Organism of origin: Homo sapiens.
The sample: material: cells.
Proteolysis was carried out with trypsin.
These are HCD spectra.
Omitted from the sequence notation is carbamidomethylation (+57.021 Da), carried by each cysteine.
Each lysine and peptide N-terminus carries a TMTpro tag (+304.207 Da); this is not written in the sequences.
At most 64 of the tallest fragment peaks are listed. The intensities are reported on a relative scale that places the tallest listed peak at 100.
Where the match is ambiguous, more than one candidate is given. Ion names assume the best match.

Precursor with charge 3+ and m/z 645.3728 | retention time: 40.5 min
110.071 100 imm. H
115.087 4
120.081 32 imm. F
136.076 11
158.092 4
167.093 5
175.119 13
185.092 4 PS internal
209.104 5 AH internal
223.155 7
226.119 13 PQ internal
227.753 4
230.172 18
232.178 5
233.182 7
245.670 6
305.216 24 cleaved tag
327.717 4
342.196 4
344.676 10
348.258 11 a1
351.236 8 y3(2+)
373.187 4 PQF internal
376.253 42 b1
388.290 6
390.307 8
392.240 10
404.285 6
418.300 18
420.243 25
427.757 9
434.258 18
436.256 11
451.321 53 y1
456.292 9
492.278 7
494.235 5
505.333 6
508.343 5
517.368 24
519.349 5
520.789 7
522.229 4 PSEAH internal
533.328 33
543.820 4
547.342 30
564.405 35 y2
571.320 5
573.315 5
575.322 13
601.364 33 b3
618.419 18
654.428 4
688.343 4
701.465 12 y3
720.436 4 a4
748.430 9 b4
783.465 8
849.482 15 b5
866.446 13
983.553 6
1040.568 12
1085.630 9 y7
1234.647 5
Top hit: APQFTPSEAHLK 99%
Modified residues: only the fixed ones; Precursor error: +2.4 ppm; Explained intensity: 49%; Bonds covered: 7 of 11; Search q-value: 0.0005; From protein: Histone-lysine N-methyltransferase 2B (KMT2B, Q9UMN6); Precursor neutral mass: 1933.097 Da